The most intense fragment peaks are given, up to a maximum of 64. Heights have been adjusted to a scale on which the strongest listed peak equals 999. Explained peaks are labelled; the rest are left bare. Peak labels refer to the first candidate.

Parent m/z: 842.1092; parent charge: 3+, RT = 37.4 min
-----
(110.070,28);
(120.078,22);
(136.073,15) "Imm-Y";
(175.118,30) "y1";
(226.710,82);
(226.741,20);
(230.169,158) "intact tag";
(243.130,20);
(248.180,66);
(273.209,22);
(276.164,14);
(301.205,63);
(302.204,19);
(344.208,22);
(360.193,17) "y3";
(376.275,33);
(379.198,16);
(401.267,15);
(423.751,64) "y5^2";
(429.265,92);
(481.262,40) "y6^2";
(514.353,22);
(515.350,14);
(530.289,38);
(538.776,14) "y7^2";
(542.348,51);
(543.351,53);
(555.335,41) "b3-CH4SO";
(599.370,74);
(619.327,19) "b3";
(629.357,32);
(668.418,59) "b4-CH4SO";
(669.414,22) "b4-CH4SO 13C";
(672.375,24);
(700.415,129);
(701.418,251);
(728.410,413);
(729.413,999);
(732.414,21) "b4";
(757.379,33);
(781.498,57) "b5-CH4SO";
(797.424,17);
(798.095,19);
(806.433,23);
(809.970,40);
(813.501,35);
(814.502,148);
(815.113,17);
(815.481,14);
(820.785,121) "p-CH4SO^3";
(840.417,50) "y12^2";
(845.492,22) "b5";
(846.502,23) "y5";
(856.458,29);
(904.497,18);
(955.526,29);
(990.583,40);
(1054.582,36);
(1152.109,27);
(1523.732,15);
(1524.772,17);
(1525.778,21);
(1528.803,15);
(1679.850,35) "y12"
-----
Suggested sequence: [TMT6plex]-M[Oxidation]LELLPYLTEDDK[TMT6plex]ENAR (fairly high)
Modifications: a TMT 6/10/11-plex tag on the N-terminus, oxidation on M1 and a TMT 6/10/11-plex tag on K13 | Formula: C105[13C]8H184N24[15N]2O36S | Theoretical neutral mass: 2523.3296 Da | Error: -9.4 ppm | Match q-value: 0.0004 | Measured neutral mass: 2523.306 Da | Order not shown by the fragments: M1-E3, P6-E10, K13-E14, N15-A16

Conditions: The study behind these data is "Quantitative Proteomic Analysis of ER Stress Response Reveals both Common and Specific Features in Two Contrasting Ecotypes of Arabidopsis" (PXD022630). This one is from Arabidopsis thaliana. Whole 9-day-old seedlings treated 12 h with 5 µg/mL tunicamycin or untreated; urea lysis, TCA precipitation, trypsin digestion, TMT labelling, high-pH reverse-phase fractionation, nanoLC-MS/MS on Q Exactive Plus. The sample: material: whole seedlings. enzyme=trypsin. Fragmented by HCD.